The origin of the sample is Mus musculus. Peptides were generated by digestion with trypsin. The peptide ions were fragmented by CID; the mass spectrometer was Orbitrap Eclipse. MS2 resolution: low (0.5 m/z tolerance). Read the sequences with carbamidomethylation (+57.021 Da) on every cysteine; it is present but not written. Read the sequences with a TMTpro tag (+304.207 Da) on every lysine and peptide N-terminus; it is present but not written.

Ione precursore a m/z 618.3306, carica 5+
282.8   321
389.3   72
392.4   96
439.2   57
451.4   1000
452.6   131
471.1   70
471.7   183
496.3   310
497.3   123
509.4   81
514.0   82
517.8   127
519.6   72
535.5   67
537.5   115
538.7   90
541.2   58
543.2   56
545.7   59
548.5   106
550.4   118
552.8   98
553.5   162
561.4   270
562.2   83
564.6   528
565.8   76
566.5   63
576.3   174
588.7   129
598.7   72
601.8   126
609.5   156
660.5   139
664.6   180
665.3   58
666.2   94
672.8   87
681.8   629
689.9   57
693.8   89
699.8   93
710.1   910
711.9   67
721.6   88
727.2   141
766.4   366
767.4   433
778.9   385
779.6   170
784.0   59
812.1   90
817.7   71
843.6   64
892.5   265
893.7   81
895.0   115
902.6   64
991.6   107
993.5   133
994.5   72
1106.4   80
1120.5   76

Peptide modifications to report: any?
Modifications to report: none.

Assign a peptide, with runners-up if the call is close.
LMDLDVEQLGIPEQEYSCVIK (confident, 99%)

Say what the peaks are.
451.4 y1 +K | 564.6 y2 +I | 282.8 y2 2+ | 537.5 y6 2+ | 666.2 y8 2+ +QE | 778.9 y10 2+ +PE | 664.6 b3 +LMD | 892.5 b5 +LD | 991.6 b6 +V | 681.8 b9 2+ +EQL | 710.1 b10 2+ +G | 766.4 b11 2+ +I | 452.6 y1 13C